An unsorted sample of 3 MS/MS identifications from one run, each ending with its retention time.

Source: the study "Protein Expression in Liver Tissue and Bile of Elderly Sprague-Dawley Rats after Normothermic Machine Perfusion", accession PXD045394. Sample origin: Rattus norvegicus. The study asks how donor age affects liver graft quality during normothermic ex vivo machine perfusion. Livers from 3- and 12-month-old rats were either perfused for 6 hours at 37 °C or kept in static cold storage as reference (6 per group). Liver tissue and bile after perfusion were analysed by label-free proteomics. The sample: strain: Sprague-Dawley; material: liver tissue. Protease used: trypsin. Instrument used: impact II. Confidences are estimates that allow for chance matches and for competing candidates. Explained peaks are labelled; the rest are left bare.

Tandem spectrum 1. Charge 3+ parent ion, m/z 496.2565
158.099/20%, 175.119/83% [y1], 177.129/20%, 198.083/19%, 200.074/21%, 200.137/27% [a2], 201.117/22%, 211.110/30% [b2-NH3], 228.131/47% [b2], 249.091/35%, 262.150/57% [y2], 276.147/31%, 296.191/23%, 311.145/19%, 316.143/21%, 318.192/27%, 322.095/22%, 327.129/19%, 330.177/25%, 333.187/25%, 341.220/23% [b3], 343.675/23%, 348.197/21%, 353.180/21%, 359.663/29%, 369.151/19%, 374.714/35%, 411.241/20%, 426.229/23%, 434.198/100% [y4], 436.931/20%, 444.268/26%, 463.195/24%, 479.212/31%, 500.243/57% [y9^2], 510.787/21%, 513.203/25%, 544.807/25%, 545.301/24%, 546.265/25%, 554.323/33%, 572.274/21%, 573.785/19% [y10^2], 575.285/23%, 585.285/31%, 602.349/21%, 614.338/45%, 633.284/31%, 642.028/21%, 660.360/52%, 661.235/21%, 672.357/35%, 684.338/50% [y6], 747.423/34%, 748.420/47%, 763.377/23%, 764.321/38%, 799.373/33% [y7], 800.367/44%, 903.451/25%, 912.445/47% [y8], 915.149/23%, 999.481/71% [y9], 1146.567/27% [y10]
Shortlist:
- LNLFSLDLHGDSR [confident, 99%]
RT: 69.6 min

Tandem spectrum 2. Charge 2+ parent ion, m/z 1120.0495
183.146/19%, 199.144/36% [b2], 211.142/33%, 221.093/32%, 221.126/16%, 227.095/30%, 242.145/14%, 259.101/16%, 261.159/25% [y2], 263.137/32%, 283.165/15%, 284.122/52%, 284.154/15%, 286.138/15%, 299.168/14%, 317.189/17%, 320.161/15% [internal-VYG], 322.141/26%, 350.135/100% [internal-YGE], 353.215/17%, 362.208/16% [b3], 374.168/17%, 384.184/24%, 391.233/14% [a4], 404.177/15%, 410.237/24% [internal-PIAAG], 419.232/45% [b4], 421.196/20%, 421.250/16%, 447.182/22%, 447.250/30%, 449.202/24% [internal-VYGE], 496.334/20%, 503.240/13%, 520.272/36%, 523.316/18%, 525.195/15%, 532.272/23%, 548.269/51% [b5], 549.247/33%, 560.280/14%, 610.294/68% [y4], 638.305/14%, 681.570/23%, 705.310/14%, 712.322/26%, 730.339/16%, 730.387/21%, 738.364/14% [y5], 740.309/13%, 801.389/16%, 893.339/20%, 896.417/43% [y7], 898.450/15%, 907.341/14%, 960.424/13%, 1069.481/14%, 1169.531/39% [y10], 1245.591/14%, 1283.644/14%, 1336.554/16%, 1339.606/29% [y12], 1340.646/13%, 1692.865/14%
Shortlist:
- VVYGEPIAAGLGTDGTQYWNK [confident, 99%]
RT: 71.9 min

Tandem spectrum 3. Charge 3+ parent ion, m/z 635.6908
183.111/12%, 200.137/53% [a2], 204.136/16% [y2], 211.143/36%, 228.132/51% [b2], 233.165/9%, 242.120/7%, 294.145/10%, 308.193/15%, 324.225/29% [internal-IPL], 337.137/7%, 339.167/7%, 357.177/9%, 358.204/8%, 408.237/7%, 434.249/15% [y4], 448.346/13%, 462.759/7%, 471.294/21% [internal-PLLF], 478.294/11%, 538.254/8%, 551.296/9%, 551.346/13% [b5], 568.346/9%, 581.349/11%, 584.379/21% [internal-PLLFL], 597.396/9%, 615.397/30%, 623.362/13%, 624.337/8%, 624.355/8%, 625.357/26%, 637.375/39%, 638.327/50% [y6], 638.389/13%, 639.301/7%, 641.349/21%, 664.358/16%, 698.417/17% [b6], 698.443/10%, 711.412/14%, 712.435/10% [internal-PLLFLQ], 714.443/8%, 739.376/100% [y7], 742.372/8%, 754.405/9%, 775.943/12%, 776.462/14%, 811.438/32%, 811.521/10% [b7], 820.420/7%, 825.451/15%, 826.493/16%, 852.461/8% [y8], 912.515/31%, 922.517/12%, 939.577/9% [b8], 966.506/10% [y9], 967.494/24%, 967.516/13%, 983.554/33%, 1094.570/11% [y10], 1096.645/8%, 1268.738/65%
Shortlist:
- NIPLLFLQNITGFMVGK [confident, 99%]
RT: 103.3 min